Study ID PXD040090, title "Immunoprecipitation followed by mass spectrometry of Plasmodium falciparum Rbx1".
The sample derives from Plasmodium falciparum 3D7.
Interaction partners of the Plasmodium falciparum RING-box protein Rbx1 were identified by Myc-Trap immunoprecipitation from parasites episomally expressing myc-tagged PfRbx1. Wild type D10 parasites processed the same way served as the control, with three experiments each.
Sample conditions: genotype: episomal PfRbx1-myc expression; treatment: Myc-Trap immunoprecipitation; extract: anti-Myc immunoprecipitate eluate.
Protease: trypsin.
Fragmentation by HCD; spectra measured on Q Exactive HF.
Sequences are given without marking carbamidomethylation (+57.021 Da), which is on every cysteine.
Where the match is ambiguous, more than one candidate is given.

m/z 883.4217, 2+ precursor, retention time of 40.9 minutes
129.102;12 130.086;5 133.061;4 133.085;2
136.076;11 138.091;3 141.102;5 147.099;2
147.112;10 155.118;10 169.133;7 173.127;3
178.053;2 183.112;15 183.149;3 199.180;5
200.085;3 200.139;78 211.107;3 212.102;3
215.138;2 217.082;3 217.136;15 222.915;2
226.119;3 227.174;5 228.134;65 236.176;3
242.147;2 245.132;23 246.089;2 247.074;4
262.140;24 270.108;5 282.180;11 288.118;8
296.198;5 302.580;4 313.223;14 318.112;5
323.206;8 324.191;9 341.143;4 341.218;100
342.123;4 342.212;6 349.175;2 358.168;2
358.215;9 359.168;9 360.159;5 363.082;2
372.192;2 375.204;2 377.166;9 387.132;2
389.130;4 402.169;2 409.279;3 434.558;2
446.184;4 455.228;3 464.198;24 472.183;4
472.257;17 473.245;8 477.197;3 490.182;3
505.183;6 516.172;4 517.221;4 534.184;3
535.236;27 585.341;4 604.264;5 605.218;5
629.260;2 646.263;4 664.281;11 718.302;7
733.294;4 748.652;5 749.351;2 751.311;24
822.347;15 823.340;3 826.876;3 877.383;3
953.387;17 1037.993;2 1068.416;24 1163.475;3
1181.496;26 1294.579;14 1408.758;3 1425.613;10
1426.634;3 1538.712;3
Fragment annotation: {"147.112": "y1", "262.140": "y2", "377.166": "y3", "464.198": "y4", "535.236": "y5", "664.281": "y6", "751.311": "y7", "822.347": "y8", "953.387": "y9", "477.197": "y9^2", "1068.416": "y10", "1181.496": "y11", "1294.579": "y12", "1425.613": "y13", "1538.712": "y14", "228.134": "b2", "341.218": "b3", "472.257": "b4", "585.341": "b5", "129.102": "y1-H2O", "130.086": "y1-NH3", "446.184": "y4-H2O", "517.221": "y5-H2O", "646.263": "y6-H2O", "733.294": "y7-H2O", "1163.475": "y11-H2O", "211.107": "b2-NH3", "323.206": "b3-H2O", "324.191": "b3-NH3", "455.228": "b4-NH3", "200.139": "a2", "313.223": "a3", "199.180": "int. LL-CO", "217.082": "int. SE", "217.136": "int. LM-CO", "227.174": "int. LL", "245.132": "int. LM", "247.074": "int. DM", "270.108": "int. ASE-H2O", "288.118": "int. ASE", "318.112": "int. DMA", "358.215": "int. LLM", "360.159": "int. IDM", "389.130": "int. ASDD", "473.245": "int. MIID"}
Candidates, best first:
* NLLMIIDMASEASDDK (very strong, 99%)
Formula: C73H124N18O28S2
Calculated monoisotopic mass: 1764.8274 Da
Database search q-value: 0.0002
Protein: Vesicle-fusing ATPase (PF3D7_0303000, O77313)
Species: Plasmodium falciparum
Residues whose order the peaks leave open: N1-L2